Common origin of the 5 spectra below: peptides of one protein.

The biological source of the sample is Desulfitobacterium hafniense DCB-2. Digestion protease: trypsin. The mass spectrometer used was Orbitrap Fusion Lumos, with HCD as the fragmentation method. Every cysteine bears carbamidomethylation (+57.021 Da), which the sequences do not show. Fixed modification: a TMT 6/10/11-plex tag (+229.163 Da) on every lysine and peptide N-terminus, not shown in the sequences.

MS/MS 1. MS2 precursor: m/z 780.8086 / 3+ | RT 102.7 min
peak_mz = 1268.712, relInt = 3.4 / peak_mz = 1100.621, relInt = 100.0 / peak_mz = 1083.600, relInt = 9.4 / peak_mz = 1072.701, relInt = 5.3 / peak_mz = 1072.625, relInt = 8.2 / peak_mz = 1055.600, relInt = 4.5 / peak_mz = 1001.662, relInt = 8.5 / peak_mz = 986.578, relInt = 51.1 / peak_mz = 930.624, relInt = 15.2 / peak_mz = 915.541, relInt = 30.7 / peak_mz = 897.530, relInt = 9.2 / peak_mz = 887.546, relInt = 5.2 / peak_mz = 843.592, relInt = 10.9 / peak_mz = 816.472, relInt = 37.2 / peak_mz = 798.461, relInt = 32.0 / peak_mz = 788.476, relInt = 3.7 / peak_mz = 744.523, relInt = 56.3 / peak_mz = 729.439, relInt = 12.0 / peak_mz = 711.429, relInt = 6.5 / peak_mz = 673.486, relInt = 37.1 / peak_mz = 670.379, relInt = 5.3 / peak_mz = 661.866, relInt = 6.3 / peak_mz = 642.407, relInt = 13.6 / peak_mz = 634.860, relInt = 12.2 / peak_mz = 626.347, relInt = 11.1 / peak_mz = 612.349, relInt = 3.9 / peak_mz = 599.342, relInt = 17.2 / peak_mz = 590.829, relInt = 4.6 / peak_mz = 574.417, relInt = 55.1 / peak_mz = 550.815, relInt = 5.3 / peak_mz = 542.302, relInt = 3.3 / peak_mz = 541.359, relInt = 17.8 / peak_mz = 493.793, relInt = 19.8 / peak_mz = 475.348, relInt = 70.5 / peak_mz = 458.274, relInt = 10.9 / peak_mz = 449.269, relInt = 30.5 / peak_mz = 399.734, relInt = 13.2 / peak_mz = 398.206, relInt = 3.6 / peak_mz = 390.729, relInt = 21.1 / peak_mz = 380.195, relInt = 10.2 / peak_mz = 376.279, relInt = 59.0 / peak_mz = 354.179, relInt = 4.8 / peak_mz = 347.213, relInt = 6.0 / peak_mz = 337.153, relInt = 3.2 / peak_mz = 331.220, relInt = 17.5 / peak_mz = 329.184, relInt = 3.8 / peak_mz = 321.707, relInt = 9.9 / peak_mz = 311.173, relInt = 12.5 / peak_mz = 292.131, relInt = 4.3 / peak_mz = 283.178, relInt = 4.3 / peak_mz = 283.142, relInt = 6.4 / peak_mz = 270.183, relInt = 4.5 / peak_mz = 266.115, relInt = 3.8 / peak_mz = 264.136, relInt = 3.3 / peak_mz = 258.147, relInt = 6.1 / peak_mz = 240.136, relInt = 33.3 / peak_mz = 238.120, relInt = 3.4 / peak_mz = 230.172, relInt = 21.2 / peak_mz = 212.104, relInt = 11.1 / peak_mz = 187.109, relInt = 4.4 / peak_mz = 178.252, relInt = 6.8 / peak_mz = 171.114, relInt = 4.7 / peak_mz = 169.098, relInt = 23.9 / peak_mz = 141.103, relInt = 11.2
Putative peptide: TPLTSSVANPAAASVAVVVK
Confidence in the match: confident
Could also be: -
Ions assigned: 376.279 is y1, 475.348 is y2, 574.417 is y3, 673.486 is y4, 744.523 is y5, 843.592 is y6, 930.624 is y7, 1001.662 is y8, 1072.701 is y9, 331.220 is b1, 541.359 is b3, 642.407 is b4, 729.439 is b5, 816.472 is b6, 915.541 is b7, 986.578 is b8, 1100.621 is b9, 1268.712 is b11, 711.429 is b5-18, 798.461 is b6-18, 897.530 is b7-18, 1083.600 is b9-17, 788.476 is a6, 887.546 is a7, 1072.625 is a9, 141.103 is internal PA-28, 169.098 is internal PA, 171.114 is internal VA, 187.109 is internal SV, 212.104 is internal NP, 240.136 is internal PAA, 258.147 is internal SVA, 270.183 is internal VAV, 283.142 is internal ANP, 311.173 is internal PAAA, 329.184 is internal AASV, 354.179 is internal ANPA, 398.206 is internal PAAAS, 230.172 is intact tag

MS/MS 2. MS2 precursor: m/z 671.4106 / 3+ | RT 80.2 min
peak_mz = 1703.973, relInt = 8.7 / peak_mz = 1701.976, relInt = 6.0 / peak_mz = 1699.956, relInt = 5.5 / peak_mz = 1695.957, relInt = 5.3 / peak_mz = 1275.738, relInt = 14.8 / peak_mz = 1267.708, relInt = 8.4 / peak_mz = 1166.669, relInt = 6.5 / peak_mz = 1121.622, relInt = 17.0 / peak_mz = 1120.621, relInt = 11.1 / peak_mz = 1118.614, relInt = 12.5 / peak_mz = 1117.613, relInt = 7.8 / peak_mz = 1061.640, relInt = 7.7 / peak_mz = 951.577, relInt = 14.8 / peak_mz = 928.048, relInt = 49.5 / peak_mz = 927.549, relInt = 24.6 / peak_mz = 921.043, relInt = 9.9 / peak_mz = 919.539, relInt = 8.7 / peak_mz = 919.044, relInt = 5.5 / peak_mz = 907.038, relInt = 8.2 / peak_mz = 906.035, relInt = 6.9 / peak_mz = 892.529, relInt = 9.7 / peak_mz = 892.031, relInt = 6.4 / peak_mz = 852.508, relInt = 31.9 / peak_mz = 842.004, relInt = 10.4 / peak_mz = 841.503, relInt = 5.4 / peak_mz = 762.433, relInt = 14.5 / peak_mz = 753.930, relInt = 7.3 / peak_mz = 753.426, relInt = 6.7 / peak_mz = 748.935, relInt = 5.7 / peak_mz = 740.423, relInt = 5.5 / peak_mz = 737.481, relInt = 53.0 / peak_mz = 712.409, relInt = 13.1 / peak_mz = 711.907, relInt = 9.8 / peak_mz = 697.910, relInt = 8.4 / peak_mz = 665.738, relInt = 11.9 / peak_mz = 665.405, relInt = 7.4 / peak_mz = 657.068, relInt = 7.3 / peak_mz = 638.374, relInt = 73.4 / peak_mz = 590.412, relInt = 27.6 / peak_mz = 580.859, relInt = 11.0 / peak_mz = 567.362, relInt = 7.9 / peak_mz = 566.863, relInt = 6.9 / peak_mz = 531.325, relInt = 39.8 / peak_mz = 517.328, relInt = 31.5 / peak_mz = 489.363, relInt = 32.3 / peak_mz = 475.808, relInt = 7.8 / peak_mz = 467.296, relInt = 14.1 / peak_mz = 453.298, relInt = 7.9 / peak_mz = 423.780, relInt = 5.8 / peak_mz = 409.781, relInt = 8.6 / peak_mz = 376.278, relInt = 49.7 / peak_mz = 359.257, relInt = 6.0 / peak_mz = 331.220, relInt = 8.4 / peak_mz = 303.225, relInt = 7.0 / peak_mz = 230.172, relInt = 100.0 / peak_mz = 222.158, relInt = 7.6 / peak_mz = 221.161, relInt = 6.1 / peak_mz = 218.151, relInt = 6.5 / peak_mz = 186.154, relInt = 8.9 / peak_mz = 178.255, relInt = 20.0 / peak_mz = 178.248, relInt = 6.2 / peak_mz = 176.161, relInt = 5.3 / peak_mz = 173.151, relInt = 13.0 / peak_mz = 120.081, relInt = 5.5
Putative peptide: TGKTSQVDFTLK
Confidence in the match: confident
Could also be: -
Ions assigned: 376.278 is y1, 489.363 is y2, 590.412 is y3, 737.481 is y4, 852.508 is y5, 951.577 is y6, 1166.669 is y8, 1267.708 is y9, 841.503 is y11^2, 331.220 is b1, 423.780 is b4^2, 467.296 is b5^2, 1061.640 is b6, 531.325 is b6^2, 580.859 is b7^2, 1275.738 is b8, 638.374 is b8^2, 711.907 is b9^2, 762.433 is b10^2, 753.426 is b10-18^2, 303.225 is a1, 665.405 is parent-18^3, 665.738 is parent-17^3, 120.081 is Imm-F, 230.172 is intact tag, 712.409 is b9^2 M+1, 753.930 is b10-18^2 M+1, 842.004 is y11^2 M+1

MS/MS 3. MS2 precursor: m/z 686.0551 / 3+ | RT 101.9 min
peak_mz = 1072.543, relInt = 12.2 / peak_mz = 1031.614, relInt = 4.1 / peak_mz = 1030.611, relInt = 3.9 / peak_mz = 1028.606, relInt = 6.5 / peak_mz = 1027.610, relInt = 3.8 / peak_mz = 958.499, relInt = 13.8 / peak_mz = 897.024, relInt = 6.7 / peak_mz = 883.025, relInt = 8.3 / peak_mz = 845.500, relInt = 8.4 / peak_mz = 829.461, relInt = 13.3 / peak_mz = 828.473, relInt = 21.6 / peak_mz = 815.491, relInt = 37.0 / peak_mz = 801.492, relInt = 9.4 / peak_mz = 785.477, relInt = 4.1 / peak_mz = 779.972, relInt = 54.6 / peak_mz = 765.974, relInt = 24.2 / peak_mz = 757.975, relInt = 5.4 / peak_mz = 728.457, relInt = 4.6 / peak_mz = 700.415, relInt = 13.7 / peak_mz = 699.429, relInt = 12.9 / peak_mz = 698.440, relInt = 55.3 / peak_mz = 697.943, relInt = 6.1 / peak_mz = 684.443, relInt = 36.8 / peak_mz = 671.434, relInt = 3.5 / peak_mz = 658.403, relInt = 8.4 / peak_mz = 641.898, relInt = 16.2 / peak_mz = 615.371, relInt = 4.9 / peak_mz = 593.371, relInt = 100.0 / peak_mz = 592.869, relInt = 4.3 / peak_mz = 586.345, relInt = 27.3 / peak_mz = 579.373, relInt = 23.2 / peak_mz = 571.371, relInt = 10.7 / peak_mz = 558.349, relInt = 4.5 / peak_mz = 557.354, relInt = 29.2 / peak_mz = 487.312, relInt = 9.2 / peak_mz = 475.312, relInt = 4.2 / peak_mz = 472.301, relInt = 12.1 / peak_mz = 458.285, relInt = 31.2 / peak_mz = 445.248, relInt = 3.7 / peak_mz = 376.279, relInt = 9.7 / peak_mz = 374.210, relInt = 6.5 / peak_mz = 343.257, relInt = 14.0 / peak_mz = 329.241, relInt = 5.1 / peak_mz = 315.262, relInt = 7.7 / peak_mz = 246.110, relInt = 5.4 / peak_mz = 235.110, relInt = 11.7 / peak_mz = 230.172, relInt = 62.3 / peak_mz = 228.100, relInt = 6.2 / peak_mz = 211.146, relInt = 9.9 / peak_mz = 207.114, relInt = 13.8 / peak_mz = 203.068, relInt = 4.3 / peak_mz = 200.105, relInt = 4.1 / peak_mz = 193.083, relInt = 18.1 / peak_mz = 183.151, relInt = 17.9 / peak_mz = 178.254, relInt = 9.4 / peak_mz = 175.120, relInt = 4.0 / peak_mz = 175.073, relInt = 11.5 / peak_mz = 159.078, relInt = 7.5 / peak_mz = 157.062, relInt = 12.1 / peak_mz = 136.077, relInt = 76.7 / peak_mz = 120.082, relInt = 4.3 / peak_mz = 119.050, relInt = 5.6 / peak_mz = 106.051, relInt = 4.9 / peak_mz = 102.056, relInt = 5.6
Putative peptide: IDQLEKPIYAYASS
Confidence in the match: confident
Could also be: -
Ions assigned: 106.051 is y1, 193.083 is y2, 343.257 is b1, 458.285 is b2, 586.345 is b3, 699.429 is b4, 828.473 is b5, 593.371 is b6^2, 641.898 is b7^2, 698.440 is b8^2, 779.972 is b9^2, 815.491 is b10^2, 897.024 is b11^2, 175.073 is y2-18, 246.110 is y3-18, 315.262 is a1, 558.349 is a3, 671.434 is a4, 159.078 is internal AS, 183.151 is internal PI-28, 207.114 is internal YA-28, 211.146 is internal PI, 235.110 is internal YA, 374.210 is internal PIY, 445.248 is internal PIYA, 487.312 is internal EK, 728.457 is internal QLEK, 102.056 is Imm-E, 136.077 is Imm-Y, 230.172 is intact tag

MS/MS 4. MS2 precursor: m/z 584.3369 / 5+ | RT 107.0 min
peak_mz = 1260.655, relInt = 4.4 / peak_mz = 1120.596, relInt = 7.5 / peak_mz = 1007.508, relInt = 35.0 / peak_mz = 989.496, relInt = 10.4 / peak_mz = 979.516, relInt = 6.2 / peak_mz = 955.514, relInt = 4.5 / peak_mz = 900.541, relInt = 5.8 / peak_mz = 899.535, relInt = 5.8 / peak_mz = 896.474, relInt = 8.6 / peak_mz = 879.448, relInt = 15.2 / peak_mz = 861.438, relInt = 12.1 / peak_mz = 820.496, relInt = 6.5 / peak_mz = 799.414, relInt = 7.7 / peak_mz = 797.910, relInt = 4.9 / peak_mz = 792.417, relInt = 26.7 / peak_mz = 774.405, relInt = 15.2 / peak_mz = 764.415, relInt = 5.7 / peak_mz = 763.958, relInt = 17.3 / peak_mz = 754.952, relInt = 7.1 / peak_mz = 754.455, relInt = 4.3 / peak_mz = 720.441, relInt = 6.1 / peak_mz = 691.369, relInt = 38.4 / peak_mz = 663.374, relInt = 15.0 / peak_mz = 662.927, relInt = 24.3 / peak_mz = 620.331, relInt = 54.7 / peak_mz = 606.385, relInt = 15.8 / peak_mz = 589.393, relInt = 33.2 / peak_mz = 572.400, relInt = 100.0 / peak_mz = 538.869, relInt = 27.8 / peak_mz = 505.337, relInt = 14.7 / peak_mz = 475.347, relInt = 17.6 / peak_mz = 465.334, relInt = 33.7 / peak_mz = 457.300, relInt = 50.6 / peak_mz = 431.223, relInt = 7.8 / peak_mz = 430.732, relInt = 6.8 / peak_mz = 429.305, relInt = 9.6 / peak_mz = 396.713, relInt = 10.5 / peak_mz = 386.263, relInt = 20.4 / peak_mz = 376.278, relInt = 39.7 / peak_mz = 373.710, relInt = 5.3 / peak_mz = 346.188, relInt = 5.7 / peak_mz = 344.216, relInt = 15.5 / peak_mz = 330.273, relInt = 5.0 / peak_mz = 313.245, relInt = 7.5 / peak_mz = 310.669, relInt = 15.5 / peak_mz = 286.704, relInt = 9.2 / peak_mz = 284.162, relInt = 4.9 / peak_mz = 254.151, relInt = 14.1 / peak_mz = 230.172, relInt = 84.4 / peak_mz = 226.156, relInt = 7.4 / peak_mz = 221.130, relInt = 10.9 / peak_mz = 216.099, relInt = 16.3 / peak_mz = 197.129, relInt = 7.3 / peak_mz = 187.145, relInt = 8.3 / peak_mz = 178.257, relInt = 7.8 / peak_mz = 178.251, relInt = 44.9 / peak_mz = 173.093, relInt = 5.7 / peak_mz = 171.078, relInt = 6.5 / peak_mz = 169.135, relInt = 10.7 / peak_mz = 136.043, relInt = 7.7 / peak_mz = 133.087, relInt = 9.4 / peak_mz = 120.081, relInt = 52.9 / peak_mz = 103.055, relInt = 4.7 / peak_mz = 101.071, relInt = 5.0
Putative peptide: NLM[Dioxidation]ATSQIGTLSDFTFKPVK
Confidence in the match: fairly confident
Could also be: -
Ions assigned: 376.278 is y1, 475.347 is y2, 572.400 is y3, 286.704 is y3^2, 465.334 is y4^2, 538.869 is y5^2, 589.393 is y6^2, 662.927 is y7^2, 720.441 is y8^2, 763.958 is y9^2, 820.496 is y10^2, 899.535 is y12^2, 344.216 is b1, 457.300 is b2, 620.331 is b3, 691.369 is b4, 792.417 is b5, 879.448 is b6, 1007.508 is b7, 1120.596 is b8, 754.952 is y9-18^2, 774.405 is b5-18, 861.438 is b6-18, 989.496 is b7-18, 1260.655 is b10-18, 429.305 is a2, 663.374 is a4, 979.516 is a7, 169.135 is internal PV-28, 173.093 is internal AT, 197.129 is internal PV, 216.099 is internal SQ, 505.337 is internal FK, 606.385 is internal TFK, 101.071 is Imm-Q, 120.081 is Imm-F, 230.172 is intact tag

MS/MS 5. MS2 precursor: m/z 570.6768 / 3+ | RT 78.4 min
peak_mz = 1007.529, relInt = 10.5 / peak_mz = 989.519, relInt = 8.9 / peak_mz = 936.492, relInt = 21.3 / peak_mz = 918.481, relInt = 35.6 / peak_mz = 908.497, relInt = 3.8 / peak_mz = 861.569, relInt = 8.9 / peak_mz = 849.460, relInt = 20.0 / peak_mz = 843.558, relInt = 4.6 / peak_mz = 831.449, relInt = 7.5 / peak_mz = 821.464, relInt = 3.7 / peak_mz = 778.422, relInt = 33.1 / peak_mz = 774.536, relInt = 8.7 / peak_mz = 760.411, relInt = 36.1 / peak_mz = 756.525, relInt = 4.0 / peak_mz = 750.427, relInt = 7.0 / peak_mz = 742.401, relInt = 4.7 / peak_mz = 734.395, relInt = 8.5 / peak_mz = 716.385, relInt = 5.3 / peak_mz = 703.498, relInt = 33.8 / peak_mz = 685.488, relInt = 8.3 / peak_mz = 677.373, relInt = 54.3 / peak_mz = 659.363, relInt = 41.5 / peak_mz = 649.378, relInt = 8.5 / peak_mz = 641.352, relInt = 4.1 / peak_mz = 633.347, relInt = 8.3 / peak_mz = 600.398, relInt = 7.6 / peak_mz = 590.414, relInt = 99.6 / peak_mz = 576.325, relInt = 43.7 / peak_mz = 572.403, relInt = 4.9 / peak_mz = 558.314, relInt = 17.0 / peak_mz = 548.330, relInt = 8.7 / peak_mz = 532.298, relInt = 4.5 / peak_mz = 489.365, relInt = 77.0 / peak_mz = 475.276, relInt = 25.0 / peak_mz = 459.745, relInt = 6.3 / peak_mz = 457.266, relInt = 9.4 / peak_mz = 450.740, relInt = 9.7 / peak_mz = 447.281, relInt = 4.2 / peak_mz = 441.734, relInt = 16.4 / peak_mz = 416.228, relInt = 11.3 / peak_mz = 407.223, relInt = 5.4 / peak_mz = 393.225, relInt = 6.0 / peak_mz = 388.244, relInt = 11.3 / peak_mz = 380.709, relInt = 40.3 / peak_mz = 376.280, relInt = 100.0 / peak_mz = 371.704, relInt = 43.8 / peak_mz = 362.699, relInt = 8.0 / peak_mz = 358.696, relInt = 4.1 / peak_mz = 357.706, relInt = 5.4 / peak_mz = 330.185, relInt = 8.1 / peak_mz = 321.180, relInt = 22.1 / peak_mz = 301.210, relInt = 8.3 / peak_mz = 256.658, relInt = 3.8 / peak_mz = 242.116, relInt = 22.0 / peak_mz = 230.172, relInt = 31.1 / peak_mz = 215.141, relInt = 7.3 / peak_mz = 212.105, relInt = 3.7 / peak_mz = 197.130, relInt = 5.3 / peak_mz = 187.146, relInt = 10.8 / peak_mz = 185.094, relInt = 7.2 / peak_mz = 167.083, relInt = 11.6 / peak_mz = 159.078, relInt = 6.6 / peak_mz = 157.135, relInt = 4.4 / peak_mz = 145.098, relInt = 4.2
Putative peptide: ASSTTTASALTLK
Confidence in the match: confident
Could also be: -
Ions assigned: 376.280 is y1, 489.365 is y2, 590.414 is y3, 703.498 is y4, 774.536 is y5, 861.569 is y6, 301.210 is b1, 388.244 is b2, 475.276 is b3, 576.325 is b4, 677.373 is b5, 778.422 is b6, 849.460 is b7, 936.492 is b8, 1007.529 is b9, 572.403 is y3-18, 685.488 is y4-18, 756.525 is y5-18, 843.558 is y6-18, 457.266 is b3-18, 558.314 is b4-18, 659.363 is b5-18, 760.411 is b6-18, 831.449 is b7-18, 918.481 is b8-18, 989.519 is b9-18, 447.281 is a3, 548.330 is a4, 649.378 is a5, 750.427 is a6, 821.464 is a7, 908.497 is a8, 159.078 is internal AS, 187.146 is internal LT-28, 197.130 is internal LT-18, 215.141 is internal LT, 230.172 is intact tag

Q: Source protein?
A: Putative cell wall binding repeat 2-containing protein (Dhaf_4483, B8FWI6).

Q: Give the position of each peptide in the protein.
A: NLMATSQIGTLSDFTFKPVK (494-513), TGKTSQVDFTLK (610-621), IDQLEKPIYAYASS (889-902), ASSTTTASALTLK (900-912), TPLTSSVANPAAASVAVVVK (1000-1019).

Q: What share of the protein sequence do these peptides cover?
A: Sequence coverage is 7% (76 of 1135 residues).